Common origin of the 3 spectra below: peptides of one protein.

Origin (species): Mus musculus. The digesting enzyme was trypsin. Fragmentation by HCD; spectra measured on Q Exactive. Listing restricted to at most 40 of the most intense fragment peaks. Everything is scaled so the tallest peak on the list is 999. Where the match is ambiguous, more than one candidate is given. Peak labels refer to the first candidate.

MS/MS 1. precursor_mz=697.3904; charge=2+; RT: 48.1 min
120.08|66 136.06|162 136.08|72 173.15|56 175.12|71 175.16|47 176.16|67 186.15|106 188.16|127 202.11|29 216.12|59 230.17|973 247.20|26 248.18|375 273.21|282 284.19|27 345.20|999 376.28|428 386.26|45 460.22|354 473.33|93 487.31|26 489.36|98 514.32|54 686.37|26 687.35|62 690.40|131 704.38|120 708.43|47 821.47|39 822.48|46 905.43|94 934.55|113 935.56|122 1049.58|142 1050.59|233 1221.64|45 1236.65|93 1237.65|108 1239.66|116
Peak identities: 230.17 intact tag, 345.20 b1, 376.28 y1, 460.22 b2, 489.36 y2, 687.35 b4, 690.40 y3-17, 821.47 y4, 905.43 b5, 934.55 y5, 935.56 y5 M+1, 1049.58 y6
Peptide call: [TMT6plex]-DDLNW[Dioxidation]LK[TMT6plex] [0.90]

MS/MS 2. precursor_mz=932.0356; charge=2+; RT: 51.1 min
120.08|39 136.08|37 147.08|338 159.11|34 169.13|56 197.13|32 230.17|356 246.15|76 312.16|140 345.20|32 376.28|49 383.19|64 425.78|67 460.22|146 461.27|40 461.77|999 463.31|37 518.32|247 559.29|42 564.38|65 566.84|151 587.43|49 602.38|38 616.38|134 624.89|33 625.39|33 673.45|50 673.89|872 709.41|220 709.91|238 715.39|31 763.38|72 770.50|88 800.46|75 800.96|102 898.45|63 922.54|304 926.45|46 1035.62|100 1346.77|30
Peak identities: 136.08 imm(Y), 147.08 y1, 169.13 internal PV-28, 197.13 internal PV, 230.17 intact tag, 246.15 y2, 312.16 internal PVD, 383.19 internal PVDA, 566.84 b6^2, 587.43 b1, 616.38 b7^2, 673.89 b8^2, 709.41 b9^2, 709.91 b9^2 M+1, 800.46 b11-18^2, 800.96 b11-18^2 M+1, 922.54 b4, 1035.62 b5, 1346.77 b8
Peptide call: [TMT6plex]-K[TMT6plex]GYDLPVDAISVQ [0.99]

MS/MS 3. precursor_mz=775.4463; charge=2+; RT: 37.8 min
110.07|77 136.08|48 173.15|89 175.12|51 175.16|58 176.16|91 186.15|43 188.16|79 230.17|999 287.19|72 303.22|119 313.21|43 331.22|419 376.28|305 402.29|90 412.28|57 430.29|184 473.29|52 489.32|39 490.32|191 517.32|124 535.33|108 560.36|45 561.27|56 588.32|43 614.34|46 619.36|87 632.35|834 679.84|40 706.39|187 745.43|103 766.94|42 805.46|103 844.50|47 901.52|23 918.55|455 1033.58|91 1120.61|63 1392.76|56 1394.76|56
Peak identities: 230.17 intact tag, 303.22 a1, 331.22 b1, 376.28 y1, 402.29 a2, 412.28 b2-18, 430.29 b2, 473.29 y2-17, 489.32 a3, 490.32 y2, 517.32 b3, 614.34 b4-18, 619.36 y3, 632.35 b4, 706.39 y4, 745.43 b5, 766.94 parent-17^2, 805.46 y5, 844.50 b6, 901.52 y6-17, 918.55 y6, 1033.58 y7, 1120.61 y8
Peptide call: [TMT6plex]-TVSN[Deamidated]LVSENK[TMT6plex] [0.99]

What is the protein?
Nebulin (Neb, A0A571BF58).